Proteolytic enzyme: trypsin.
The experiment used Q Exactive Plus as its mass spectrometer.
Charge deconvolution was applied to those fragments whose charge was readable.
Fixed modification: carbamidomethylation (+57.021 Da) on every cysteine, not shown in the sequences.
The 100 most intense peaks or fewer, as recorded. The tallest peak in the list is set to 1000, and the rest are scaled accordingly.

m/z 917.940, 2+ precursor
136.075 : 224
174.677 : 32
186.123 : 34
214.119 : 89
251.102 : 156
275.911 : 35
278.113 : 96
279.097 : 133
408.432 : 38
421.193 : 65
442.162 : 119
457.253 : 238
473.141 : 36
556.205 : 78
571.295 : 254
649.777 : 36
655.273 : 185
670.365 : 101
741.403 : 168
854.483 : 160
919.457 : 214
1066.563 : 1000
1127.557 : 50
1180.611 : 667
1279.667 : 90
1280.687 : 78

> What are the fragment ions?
{"136.075": "imm(Y)", "186.123": "internal NV-CO", "214.119": "internal NV", "251.102": "a_2", "278.113": "internal YN", "279.097": "b_2", "442.162": "b_3", "457.253": "y_4", "556.205": "b_4", "571.295": "y_5", "655.273": "b_5", "670.365": "y_6", "741.403": "y_7", "854.483": "y_8", "1066.563": "y_10", "1180.611": "y_11", "1279.667": "y_12"}

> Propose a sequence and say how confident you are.
DYYNVNPDLAVNPANR
Reliability: 99%

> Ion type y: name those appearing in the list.
y4, y5, y6, y7, y8, y10, y11 and y12.

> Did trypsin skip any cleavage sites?
There are none.